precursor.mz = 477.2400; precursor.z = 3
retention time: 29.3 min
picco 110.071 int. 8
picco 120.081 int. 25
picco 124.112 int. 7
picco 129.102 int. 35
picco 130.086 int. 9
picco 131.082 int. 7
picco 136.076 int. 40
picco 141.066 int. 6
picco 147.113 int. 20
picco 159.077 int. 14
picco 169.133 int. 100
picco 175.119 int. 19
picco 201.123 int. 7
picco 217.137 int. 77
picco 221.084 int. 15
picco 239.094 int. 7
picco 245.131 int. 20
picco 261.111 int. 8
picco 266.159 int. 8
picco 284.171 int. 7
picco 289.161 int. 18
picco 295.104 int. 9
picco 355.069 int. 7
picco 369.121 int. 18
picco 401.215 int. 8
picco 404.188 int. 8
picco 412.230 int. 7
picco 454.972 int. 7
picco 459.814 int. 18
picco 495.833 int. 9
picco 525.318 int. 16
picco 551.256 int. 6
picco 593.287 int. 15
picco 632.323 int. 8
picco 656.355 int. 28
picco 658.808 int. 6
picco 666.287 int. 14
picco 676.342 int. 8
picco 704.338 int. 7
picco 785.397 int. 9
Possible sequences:
  IMASNQEMLQHK, highly likely
Molecular formula: C59H100N18O19S2
Error: +9.0 ppm
Share of listed intensity explained: 40%
Backbone bonds with an ion: 8 of 11
Protein's organism: Homo sapiens
Residues whose order the peaks leave open: A3-Q6
Assignments:
- y1 +K, 147.113
- y2 +H, 284.171
- y3 +Q, 412.230
- y4 +L, 525.318
- y5 +M, 656.355
- y6 +E, 785.397
- y10(2+), 593.287
- y11(2+) +M, 658.808
- b2 +IM, 245.131
- y1-H2O, 129.102
- y1-NH3, 130.086
- y2-H2O, 266.159
- a2, 217.137
- imm H, 110.071

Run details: The analysed material came from Homo sapiens. The digesting enzyme was trypsin. Precursor fragmentation: HCD.